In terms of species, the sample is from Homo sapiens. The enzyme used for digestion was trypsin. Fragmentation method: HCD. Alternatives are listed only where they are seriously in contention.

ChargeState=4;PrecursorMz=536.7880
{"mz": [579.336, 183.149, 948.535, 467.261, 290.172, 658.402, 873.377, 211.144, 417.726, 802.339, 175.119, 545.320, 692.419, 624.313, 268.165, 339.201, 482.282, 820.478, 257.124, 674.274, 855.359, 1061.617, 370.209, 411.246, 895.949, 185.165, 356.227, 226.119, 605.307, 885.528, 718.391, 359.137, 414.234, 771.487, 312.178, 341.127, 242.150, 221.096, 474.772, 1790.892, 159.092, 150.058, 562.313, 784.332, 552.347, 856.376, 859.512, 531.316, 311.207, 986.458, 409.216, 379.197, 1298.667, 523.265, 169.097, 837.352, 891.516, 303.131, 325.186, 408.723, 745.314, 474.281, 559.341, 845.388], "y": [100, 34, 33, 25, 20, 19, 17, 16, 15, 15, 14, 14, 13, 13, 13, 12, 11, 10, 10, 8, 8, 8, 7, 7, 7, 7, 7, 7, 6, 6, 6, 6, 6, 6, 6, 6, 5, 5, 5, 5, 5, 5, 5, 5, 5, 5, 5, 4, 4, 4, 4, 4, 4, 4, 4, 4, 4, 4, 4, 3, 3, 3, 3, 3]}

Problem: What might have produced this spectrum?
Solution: APTC(+57.02)SLDGALPLGAQIPAVHR [confident]

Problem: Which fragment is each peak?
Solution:
- 169.097: b2
- 175.119: y1
- 183.149: LP-CO internal
- 211.144: LP internal
- 242.150: a3
- 257.124: GAQ internal
- 268.165: PLG internal
- 290.172: y5++
- 312.178: y2
- 339.201: QIP internal
- 341.127: PTC(+57.02)-H2O internal
- 359.137: PTC(+57.02) internal
- 370.209: LGAQ internal
- 411.246: y3
- 467.261: PLGAQ internal
- 474.772: y9++
- 482.282: y4
- 531.316: y10++
- 562.313: y5-NH3
- 579.336: y5
- 692.419: y6
- 745.314: b7
- 784.332: b8-H2O
- 802.339: b8
- 820.478: y7
- 855.359: b9-H2O
- 873.377: b9
- 891.516: y8
- 948.535: y9
- 986.458: b10
- 1061.617: y10

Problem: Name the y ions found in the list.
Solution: y1, y2, y3, y4, y5, y6, y7, y8, y9 and y10.